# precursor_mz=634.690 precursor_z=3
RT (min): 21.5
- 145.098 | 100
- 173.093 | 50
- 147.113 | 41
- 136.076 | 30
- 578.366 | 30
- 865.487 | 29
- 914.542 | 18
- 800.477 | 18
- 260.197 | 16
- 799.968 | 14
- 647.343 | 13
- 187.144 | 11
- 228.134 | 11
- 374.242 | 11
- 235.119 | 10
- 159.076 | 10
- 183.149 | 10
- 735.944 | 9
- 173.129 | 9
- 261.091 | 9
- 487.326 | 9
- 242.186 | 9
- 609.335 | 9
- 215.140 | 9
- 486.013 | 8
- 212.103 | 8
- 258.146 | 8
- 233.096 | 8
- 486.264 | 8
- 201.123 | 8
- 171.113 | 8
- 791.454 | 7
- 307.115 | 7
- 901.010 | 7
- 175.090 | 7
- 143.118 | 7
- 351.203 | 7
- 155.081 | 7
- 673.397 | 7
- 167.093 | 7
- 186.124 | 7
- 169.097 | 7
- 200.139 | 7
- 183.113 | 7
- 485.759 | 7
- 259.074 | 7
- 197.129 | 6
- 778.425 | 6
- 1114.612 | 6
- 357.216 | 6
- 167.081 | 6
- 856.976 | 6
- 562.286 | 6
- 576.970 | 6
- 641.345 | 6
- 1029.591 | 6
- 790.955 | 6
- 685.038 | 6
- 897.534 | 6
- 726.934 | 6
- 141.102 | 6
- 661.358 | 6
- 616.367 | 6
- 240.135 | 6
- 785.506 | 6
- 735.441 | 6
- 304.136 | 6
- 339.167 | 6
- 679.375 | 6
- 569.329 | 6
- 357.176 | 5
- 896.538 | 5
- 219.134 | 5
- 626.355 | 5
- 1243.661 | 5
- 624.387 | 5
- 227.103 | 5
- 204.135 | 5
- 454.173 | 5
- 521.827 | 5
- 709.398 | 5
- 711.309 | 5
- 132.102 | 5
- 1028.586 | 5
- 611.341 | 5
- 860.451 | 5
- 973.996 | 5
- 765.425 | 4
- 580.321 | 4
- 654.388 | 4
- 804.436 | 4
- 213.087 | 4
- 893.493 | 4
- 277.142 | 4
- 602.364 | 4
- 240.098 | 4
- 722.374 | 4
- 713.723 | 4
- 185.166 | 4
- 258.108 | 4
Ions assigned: 145.098 is a2; 147.113 is y1; 155.081 is b2-H2O; 173.093 is b2; 242.186 is y2-H2O; 260.197 is y2; 304.136 is b3; 339.167 is int ELN-H2O; 357.176 is int ELN; 357.216 is y3-NH3; 374.242 is y3; 487.326 is y4; 616.367 is y5; 726.934 is y12-NH3^2; 735.441 is y12^2; 735.944 is y12^2 13C; 790.955 is y13-H2O^2; 791.454 is y13-NH3^2; 799.968 is y13^2; 800.477 is y13^2 13C; 856.976 is y14-NH3^2; 865.487 is y14^2; 901.010 is y15^2
Ranked matches: {"TAMEQQVRTLKELNLK": "very high, 99%"}
Formula: C81H144N24O26S | Explained intensity: 41% | Protein match: Uncharacterized protein (NITMOv2_0954, A0A0K2G8V4) | Residues: 47-62 | Taxon: Nitrospira moscoviensis | Precursor neutral mass: 1901.048 Da | Residues the ladder does not order: Q5-K11

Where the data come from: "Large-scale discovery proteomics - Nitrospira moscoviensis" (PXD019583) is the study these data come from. The origin of the sample is Nitrospira moscoviensis. The sample: strain: M-1; genome: NZ_CP011801.1; material: cells; medium: NOB mineral salts medium with nitrite; setting: membrane bioreactor, steady state; extract: membrane protein fraction (DDM solubilised). Protease: trypsin. Measurements were performed with Q Exactive as the instrument.